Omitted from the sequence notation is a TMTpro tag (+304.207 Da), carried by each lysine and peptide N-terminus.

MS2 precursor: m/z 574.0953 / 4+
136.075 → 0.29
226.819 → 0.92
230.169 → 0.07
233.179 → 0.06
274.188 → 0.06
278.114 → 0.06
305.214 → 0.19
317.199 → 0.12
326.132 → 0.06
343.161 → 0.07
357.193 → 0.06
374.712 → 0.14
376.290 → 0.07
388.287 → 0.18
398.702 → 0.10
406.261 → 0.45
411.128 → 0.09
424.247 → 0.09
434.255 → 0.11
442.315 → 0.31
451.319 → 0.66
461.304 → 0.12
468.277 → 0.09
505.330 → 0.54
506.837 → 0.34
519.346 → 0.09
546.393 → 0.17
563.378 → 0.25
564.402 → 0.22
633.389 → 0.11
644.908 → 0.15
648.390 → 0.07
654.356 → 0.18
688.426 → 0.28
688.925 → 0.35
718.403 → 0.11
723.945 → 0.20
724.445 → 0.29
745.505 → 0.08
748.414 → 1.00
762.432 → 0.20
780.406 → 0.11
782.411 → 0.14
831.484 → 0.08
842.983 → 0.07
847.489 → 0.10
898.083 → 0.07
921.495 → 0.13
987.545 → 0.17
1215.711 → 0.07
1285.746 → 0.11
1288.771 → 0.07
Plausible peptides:
1. TVQDVASYLEKK, probability 99%
Elemental formula: C85[13C]21H176N18[15N]6O30; Calculated mass: 2292.3511 Da; Mass error: +0.4 ppm; Share of listed intensity explained: 57%
Peaks accounted for: 451.32 (y1), 442.32 (y2++), 506.84 (y3++), 563.38 (y4++), 644.91 (y5++), 688.43 (y6++), 723.95 (y7++), 406.26 (b1), 505.33 (b2), 633.39 (b3), 748.41 (b4), 847.49 (b5), 987.55 (b7-H2O), 343.16 (internal-VQD), 136.08 (imm. Y), 305.21 (intact tag), 688.93 (y6++ 13C), 724.45 (y7++ 13C)

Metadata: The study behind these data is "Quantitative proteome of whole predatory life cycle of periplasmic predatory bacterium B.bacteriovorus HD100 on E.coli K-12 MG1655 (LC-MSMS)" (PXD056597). The material is from Bdellovibrio bacteriovorus HD100. Sample details: strain: HD100 and K-12 MG1655; material: cell pellet; genotype: wild type; medium: Ca/HEPES buffer. The digest was prepared with trypsin. Acquisition was done on Orbitrap Fusion Lumos.